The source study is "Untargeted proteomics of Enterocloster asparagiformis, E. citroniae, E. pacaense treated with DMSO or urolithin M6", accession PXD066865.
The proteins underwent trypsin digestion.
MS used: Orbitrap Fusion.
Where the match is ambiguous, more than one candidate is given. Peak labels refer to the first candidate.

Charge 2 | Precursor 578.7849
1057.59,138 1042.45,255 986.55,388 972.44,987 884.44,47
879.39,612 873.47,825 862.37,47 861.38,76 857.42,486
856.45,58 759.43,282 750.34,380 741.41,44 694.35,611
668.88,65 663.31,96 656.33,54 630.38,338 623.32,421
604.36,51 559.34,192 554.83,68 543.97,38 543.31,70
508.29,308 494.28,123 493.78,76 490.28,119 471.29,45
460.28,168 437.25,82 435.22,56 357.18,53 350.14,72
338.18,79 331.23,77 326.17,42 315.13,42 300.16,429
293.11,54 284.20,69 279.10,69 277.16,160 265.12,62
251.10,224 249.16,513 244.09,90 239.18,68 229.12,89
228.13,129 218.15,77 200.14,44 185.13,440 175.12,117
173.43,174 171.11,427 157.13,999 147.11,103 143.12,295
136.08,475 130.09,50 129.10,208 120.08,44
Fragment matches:
* 136.08 = Imm-Y
* 143.12 = AV-28 internal
* 157.13 = a_2
* 171.11 = AV internal
* 175.12 = y_1
* 185.13 = b_2
* 229.12 = LD internal
* 251.10 = DY-28 internal
* 279.10 = DY internal
* 300.16 = b_3
* 338.18 = y_2
* 350.14 = DYA internal
* 357.18 = ADAV internal
* 437.25 = y_3
* 490.28 = y_4-18
* 508.29 = y_4
* 623.32 = y_5
* 694.35 = y_6
* 857.42 = y_7
* 972.44 = y_8
Sequence: ALDYADAVYR (confident, 99%)
Modifications: none | Calculated mass: 1155.5560 Da | Explained intensity: 51% | Protein: Bifunctional 4-hydroxy-2-oxoglutarate aldolase/2-dehydro-3-deoxy-phosphogluconate aldolase (WMQ36_04795, A0ABV1D1M0) | Position in protein: 22-31 | Taxon: Enterocloster hominis | Observed mass: 1155.555 Da | Order taken from the database: A1-L2